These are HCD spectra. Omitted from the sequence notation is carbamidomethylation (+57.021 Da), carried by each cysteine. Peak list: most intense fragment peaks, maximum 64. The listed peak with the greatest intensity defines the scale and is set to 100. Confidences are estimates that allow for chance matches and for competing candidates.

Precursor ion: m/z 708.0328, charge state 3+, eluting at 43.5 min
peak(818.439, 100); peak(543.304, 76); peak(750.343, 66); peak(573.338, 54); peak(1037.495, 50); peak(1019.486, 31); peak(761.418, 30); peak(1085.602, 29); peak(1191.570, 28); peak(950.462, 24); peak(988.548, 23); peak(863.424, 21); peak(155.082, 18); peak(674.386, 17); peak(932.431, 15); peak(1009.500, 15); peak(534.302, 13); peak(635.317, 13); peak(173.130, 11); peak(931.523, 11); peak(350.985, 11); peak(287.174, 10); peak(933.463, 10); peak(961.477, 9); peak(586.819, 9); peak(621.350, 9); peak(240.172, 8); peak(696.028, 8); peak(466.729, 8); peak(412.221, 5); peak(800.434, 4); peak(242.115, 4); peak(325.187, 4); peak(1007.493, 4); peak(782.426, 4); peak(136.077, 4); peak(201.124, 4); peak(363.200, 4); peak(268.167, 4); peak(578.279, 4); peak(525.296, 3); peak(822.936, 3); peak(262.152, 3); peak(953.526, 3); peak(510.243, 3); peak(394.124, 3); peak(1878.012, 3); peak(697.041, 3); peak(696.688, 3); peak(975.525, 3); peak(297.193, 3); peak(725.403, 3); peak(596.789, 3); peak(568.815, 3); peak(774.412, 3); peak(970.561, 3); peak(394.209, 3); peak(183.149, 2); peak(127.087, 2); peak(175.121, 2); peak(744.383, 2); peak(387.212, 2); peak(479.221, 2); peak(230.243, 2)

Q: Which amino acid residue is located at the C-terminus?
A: Arginine [R].

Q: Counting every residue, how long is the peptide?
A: 20 residues long.

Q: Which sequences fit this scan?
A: RSIYDDISSPGLGSTPLTSR
Certainty: 99%

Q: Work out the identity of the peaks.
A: 175.121: y1; 262.152: y2; 363.200: y3; 573.338: y5; 287.174: y5++; 674.386: y6; 761.418: y7; 818.439: y8; 931.523: y9; 988.548: y10; 1085.602: y11; 543.304: y11++; 586.819: y12++; 635.317: b5; 750.343: b6; 863.424: b7; 950.462: b8; 1037.495: b9; 1191.570: b11; 800.434: y8-H2O; 534.302: y11-H2O++; 466.729: b8-H2O++; 1019.486: b9-H2O; 510.243: b9-H2O++; 1009.500: a9; 127.087: int. PG-CO; 155.082: int. PG; 173.130: int. SI-CO; 201.124: int. SI; 242.115: int. SPG; 268.167: int. PGL; 325.187: int. PGLG; 394.124: int. YDD; 412.221: int. PGLGS; 136.077: Imm-Y

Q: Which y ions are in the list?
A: y1, y2, y3, y5, y6, y7, y8, y9, y10, y11 and y12.

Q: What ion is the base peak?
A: Ion: y8. m/z: 818.439. Corresponds to the last 8 residues (GSTPLTSR), charge 1+.

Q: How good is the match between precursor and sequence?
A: The error is +3.0 ppm, given a calculated m/z of 708.0307.

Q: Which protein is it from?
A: Nucleoporin NUP35 (NUP35, Q8NFH5), residues 92 to 111.